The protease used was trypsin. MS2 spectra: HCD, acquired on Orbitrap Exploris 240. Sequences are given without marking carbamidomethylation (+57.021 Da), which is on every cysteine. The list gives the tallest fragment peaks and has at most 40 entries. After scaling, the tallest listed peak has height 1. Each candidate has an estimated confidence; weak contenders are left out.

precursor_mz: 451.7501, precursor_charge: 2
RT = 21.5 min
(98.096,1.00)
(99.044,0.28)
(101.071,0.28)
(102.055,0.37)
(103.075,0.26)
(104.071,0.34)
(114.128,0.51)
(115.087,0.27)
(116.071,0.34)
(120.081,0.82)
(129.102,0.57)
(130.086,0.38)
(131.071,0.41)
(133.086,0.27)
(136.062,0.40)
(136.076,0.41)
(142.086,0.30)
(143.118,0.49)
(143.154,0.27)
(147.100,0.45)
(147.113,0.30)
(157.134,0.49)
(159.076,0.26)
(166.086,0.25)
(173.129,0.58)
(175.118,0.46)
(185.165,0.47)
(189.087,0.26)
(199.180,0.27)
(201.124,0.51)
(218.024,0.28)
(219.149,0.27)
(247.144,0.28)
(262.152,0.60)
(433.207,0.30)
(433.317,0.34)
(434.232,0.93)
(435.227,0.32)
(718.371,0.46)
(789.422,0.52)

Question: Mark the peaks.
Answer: y2+ 262.152, y7+ 789.422, a2+ 157.134, y1+ 175.118, y6+ 718.371

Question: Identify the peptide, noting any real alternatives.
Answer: LADLIDSR
How sure: 98%